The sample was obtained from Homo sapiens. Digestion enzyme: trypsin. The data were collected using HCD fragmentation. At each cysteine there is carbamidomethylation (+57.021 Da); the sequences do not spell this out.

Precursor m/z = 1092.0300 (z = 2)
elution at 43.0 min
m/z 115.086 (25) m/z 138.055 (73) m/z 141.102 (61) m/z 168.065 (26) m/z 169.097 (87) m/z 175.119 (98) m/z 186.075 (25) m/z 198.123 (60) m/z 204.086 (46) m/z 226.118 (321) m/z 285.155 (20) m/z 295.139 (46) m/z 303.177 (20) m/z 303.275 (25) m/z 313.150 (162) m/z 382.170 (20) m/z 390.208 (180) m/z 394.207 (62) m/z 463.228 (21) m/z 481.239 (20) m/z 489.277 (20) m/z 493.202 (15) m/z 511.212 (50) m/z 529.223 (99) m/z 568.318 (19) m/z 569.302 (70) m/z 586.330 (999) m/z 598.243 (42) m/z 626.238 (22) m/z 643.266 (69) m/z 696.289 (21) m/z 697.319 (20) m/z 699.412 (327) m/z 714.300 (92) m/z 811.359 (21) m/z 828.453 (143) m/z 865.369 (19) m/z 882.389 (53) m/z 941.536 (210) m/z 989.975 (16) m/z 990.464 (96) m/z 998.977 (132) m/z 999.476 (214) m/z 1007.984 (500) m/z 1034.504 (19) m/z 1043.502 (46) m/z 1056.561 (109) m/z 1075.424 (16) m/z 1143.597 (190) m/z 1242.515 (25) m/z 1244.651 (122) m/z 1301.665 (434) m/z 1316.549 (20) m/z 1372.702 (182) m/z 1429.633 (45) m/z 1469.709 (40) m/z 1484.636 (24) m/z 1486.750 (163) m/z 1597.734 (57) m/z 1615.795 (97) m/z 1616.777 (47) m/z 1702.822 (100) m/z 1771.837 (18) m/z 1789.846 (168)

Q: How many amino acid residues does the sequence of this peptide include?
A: Residues: 21.

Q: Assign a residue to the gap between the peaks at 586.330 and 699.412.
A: Between the peaks lies a gap of 113.082, matching leucine or isoleucine (L/I), for which the residue mass is 113.084.

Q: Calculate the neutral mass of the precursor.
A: The m/z less the proton mass (1.00728), all multiplied by 2, is 2182.045 Da.

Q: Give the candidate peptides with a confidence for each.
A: PAPQSSENAGTSDLELPVSQR 0.99

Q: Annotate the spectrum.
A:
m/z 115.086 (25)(unassigned) m/z 138.055 (73)(unassigned) m/z 141.102 (61)(a2+) m/z 168.065 (26)(unassigned) m/z 169.097 (87)(b2+) m/z 175.119 (98)(y1+) m/z 186.075 (25)(unassigned) m/z 198.123 (60)(PQ-CO internal) m/z 204.086 (46)(unassigned) m/z 226.118 (321)(PQ internal) m/z 285.155 (20)(unassigned) m/z 295.139 (46)(PQS-H2O internal) m/z 303.177 (20)(y2+) m/z 303.275 (25)(unassigned) m/z 313.150 (162)(PQS internal) m/z 382.170 (20)(unassigned) m/z 390.208 (180)(y3+) m/z 394.207 (62)(b4+) m/z 463.228 (21)(b5-H2O+) m/z 481.239 (20)(b5+) m/z 489.277 (20)(y4+) m/z 493.202 (15)(unassigned) m/z 511.212 (50)(unassigned) m/z 529.223 (99)(PQSSE internal) m/z 568.318 (19)(y5-H2O+) m/z 569.302 (70)(y5-NH3+) m/z 586.330 (999)(y5+) m/z 598.243 (42)(unassigned) m/z 626.238 (22)(unassigned) m/z 643.266 (69)(PQSSEN internal) m/z 696.289 (21)(unassigned) m/z 697.319 (20)(b7+) m/z 699.412 (327)(y6+) m/z 714.300 (92)(unassigned) m/z 811.359 (21)(b8+) m/z 828.453 (143)(y7+) m/z 865.369 (19)(b9-NH3+) m/z 882.389 (53)(b9+) m/z 941.536 (210)(y8+) m/z 989.975 (16)(unassigned) m/z 990.464 (96)(unassigned) m/z 998.977 (132)(y19-H2O++) m/z 999.476 (214)(y19-NH3++) m/z 1007.984 (500)(y19++) m/z 1034.504 (19)(y20-H2O++) m/z 1043.502 (46)(y20++) m/z 1056.561 (109)(y9+) m/z 1075.424 (16)(unassigned) m/z 1143.597 (190)(y10+) m/z 1242.515 (25)(b13+) m/z 1244.651 (122)(y11+) m/z 1301.665 (434)(y12+) m/z 1316.549 (20)(unassigned) m/z 1372.702 (182)(y13+) m/z 1429.633 (45)(unassigned) m/z 1469.709 (40)(y14-NH3+) m/z 1484.636 (24)(b15+) m/z 1486.750 (163)(y14+) m/z 1597.734 (57)(b16+) m/z 1615.795 (97)(y15+) m/z 1616.777 (47)(unassigned) m/z 1702.822 (100)(y16+) m/z 1771.837 (18)(y17-H2O+) m/z 1789.846 (168)(y17+)

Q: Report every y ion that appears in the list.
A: y1, y2, y3, y4, y5, y6, y7, y8, y9, y10, y11, y12, y13, y14, y15, y16, y17, y19 and y20.

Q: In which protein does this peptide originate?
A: Rho GTPase-activating protein 21 (ARHGAP21, Q5T5U3), residues 692 to 712.

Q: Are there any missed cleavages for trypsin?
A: None.